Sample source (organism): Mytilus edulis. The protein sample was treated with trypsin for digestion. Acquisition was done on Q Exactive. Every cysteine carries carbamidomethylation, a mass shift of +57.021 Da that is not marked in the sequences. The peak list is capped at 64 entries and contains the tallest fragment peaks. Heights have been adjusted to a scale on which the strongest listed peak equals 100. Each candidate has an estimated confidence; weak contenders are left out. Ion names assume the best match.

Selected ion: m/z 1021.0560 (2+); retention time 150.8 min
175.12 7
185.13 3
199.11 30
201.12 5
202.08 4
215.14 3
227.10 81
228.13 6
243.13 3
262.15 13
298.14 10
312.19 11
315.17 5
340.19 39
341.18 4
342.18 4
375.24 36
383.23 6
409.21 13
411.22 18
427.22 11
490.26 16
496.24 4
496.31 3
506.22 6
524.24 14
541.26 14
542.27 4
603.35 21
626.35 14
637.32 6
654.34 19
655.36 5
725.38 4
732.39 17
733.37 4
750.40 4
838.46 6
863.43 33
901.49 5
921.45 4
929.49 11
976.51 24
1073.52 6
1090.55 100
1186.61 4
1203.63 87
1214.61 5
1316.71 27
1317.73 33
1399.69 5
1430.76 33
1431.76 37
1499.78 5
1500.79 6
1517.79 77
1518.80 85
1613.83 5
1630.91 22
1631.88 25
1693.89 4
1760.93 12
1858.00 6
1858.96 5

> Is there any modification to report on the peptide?
No reportable modification.

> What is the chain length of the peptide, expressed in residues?
18 residues in total.

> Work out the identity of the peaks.
175.12 = y1; 185.13 = b2; 199.11 = int PE-CO; 201.12 = int IS; 202.08 = int SN; 215.14 = int EI-CO; 227.10 = int PE; 228.13 = int NL; 243.13 = int EI; 262.15 = y2; 298.14 = int APE; 315.17 = int ISN; 340.19 = int PEI; 375.24 = y3; 383.23 = a4; 411.22 = b4; 427.22 = int PEIS; 490.26 = y4; 541.26 = int PEISN; 603.35 = y5; 654.34 = int PEISNL; 725.38 = b7; 732.39 = y6; 750.40 = y13-H2O++; 838.46 = b8; 863.43 = y7; 976.51 = y8; 1073.52 = y9-NH3; 1090.55 = y9; 1186.61 = y10-NH3; 1203.63 = y10; 1316.71 = y11; 1430.76 = y12; 1431.76 = y12 iso1; 1499.78 = y13-H2O; 1500.79 = y13-H2O iso1; 1517.79 = y13; 1518.80 = y13 iso1; 1613.83 = y14-NH3

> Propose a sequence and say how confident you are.
IAPEISNLINLMELDISR
Confidence: confident

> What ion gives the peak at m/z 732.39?
m/z 732.39 is identified as y6, representing the last 6 residues (ELDISR), charge 1+.

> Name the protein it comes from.
SCRIB (MEDL_7236, A0A8S3QBG6), residues 75 to 92.

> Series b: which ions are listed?
b2, b4, b7 and b8.

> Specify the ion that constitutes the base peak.
m/z 1090.55: y9, the last 9 residues (NLMELDISR), charge 1+.